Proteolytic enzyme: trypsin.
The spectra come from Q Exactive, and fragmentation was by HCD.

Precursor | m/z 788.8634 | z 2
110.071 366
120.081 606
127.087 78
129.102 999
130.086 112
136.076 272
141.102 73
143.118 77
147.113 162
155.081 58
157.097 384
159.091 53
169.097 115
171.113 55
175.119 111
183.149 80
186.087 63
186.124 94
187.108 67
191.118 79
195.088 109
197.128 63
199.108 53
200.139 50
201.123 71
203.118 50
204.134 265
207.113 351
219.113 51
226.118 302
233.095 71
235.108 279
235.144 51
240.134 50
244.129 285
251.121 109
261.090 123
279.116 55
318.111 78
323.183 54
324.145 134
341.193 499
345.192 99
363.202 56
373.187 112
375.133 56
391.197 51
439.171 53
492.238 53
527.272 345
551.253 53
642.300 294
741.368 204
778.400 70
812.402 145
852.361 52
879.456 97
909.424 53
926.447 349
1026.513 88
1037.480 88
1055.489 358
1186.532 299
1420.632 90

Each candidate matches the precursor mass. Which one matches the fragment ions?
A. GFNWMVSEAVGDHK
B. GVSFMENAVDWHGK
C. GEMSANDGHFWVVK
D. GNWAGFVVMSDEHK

Answer: B
Tally of matched b and y ions: 1 for A, 14 for B, 2 for C and 1 for D.

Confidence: almost certain, 99%
Peak assignments:
- imm. H, 110.071
- imm. F, 120.081
- a2+, 129.102
- y1-NH3+, 130.086
- int. AV-CO, 143.118
- y1+, 147.113
- b2+, 157.097
- imm. W, 159.091
- int. AV, 171.113
- int. NA, 186.087
- y2-H2O+, 186.124
- y2-NH3+, 187.108
- int. HG, 195.088
- y2+, 204.134
- int. SF-CO, 207.113
- b3-H2O+, 226.118
- int. ME-CO, 233.095
- int. SF, 235.108
- b3+, 244.129
- int. FM-CO, 251.121
- int. ME, 261.090
- int. FM, 279.116
- y3-H2O+, 323.183
- int. WH, 324.145
- y3+, 341.193
- a4+, 363.202
- b4-H2O+, 373.187
- int. MEN, 375.133
- b4+, 391.197
- int. DWH, 439.171
- y4+, 527.272
- y5+, 642.300
- y6+, 741.368
- y7+, 812.402
- y8-NH3+, 909.424
- y8+, 926.447
- y9-H2O+, 1037.480
- y9+, 1055.489
- y10+, 1186.532
- y12+, 1420.632